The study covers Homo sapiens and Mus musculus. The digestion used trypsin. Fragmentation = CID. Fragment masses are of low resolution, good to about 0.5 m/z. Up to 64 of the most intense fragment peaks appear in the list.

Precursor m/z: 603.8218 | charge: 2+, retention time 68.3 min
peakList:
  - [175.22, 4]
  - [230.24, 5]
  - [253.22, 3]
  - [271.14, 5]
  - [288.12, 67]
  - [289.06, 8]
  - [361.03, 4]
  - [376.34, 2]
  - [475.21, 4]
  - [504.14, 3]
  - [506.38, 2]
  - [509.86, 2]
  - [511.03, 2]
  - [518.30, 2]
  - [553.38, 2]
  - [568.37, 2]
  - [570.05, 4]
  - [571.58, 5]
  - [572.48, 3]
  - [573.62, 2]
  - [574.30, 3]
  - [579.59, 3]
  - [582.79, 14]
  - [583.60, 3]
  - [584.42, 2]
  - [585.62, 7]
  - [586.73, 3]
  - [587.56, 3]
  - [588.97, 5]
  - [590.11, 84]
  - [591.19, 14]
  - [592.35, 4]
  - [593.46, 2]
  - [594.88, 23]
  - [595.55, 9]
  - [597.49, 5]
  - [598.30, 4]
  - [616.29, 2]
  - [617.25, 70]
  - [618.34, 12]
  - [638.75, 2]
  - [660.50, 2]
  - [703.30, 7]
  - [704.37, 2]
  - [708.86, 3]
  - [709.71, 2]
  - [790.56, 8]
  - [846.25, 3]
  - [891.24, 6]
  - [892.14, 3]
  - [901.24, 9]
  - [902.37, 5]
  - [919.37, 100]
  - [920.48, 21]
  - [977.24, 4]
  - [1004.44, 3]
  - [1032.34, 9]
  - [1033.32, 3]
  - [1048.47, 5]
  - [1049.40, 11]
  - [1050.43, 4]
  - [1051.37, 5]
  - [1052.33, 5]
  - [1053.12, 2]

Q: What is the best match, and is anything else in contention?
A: (+229.16)-MNDLSEIR [very high]

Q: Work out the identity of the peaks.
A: y2-NH3 271.14, y2 288.12, b1 361.03, b2 475.21, y4 504.14, b3 590.11, b3 iso1 591.19, precursor-H2O++ 594.88, precursor-NH3++ 595.55, y5 617.25, y5 iso1 618.34, b4 703.30, b4 iso1 704.37, b6-H2O 901.24, b6 919.37, b6 iso1 920.48, a7 1004.44, b7 1032.34, b7 iso1 1033.32

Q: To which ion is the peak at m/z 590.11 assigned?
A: m/z 590.11 is due to b3, that is, the first 3 residues (MND), charge 1+.

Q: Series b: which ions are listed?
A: b1, b2, b3, b4, b6 and b7.

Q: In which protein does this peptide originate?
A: Phosphatidylinositide phosphatase SAC2 (Inpp5f, Q8CDA1, Mus musculus), residues 972 to 979.

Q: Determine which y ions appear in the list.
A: y2, y4 and y5.